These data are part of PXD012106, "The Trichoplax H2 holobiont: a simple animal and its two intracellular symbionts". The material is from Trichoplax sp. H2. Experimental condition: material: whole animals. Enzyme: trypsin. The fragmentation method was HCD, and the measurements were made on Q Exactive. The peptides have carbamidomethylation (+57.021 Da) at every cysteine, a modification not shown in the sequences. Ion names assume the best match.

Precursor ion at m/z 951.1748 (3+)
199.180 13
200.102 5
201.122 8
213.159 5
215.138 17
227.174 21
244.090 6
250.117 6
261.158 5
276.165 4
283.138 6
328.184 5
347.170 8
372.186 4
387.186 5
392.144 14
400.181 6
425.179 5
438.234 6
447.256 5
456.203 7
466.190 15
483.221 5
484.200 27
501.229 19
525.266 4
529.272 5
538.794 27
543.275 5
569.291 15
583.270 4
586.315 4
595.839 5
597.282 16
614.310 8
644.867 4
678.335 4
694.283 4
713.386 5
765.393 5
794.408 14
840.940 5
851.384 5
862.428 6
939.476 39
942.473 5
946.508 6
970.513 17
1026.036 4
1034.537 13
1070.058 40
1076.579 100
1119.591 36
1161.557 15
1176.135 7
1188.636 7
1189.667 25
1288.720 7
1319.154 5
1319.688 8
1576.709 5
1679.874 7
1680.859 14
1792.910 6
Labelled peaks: 276.165 y2 +TR, 794.408 y7, 1076.579 y10 +PGK, 538.794 y10^2, 1189.667 y11 +L, 1288.720 y12 +V, 644.867 y12^2, 1679.874 y15 +FED, 970.513 y17^2 +FI, 1034.537 y18^2 +Q, 1070.058 y19^2 +A, 1119.591 y20^2 +V, 1176.135 y21^2 +L, 215.138 b2 +LT, 387.186 b4 +GD, 501.229 b5 +N, 614.310 b6 +L, 713.386 b7 +V, 1319.688 b12, 1026.036 y18-17^2, 483.221 b5-18, 484.200 b5-17, 597.282 b6-17, 586.315 a6, 200.102 int(AQ), 201.122 int(VT), 213.159 int(LV), 261.158 int(FI), 328.184 int(DVL), 347.170 int(AQF), 392.144 int(FED), 400.181 int(GDNL)
Peptide call: LTGDNLVAQFIFEDVLPGKYNAAVTR
Assignment confidence: confident, 99%
Also possible: nothing close
Molecular formula: C130H203N33O39
Calculated mass: 2850.4916 Da
Mass error: +3.8 ppm
Explained intensity: 64%
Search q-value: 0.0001
Source protein: SD-repeat containing protein B domain-containing protein (TRIADDRAFT_56039, B3RTT4)
Observed mass: 2850.503 Da
Order not shown by the fragments: L1-T2, G3-D4, F10-I11, E13-D14, P17-K19, Y20-V24, T25-R26